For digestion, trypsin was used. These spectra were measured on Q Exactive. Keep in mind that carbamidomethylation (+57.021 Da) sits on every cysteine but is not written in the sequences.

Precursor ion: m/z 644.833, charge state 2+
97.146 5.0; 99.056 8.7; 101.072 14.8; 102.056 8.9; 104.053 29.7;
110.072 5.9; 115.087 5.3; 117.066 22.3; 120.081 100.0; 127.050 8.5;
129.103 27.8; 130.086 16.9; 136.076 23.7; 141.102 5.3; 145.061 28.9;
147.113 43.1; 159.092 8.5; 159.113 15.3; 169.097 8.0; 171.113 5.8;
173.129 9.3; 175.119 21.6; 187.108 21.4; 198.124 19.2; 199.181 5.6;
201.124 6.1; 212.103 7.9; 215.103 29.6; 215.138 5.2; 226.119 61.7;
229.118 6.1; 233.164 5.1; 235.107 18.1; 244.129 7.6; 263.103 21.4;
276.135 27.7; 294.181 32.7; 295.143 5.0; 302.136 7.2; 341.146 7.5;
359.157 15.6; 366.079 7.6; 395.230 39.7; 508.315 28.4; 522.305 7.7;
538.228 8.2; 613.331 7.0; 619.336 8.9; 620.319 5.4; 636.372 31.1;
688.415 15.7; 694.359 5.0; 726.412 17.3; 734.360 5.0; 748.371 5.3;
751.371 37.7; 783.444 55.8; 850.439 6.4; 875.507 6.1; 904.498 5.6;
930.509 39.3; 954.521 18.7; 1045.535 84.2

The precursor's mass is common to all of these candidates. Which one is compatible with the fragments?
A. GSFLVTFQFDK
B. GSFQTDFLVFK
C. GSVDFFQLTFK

Choice C (GSVDFFQLTFK). The matched b and y ions number 2 for A, 3 for B and 11 for C.

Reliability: 99%
Ion assignments:
147.113: y(1)
294.181: y(2)
395.230: y(3)
508.315: y(4)
636.372: y(5)
783.444: y(6)
930.509: y(7)
1045.535: y(8)
145.061: b(2)
244.129: b(3)
359.157: b(4)
129.103: y(1)-H2O
130.086: y(1)-NH3
127.050: b(2)-H2O
226.119: b(3)-H2O
341.146: b(4)-H2O
117.066: a(2)
159.113: internal SV-CO
169.097: internal SV-H2O
187.108: internal SV
215.103: internal VD
215.138: internal LT
235.107: internal DF-CO
263.103: internal DF
276.135: internal FQ
295.143: internal FF
302.136: internal SVD
538.228: internal DFFQ
101.072: imm Q
120.081: imm F
Another precursor seems to contribute: KAGGADLILDMVGGDYIAR [z=3] - y(1) 175.119, y(4) 522.305, b(7) 613.331, b(8) 726.412, y(7) 751.371, y(8) 850.439, b(10) 954.521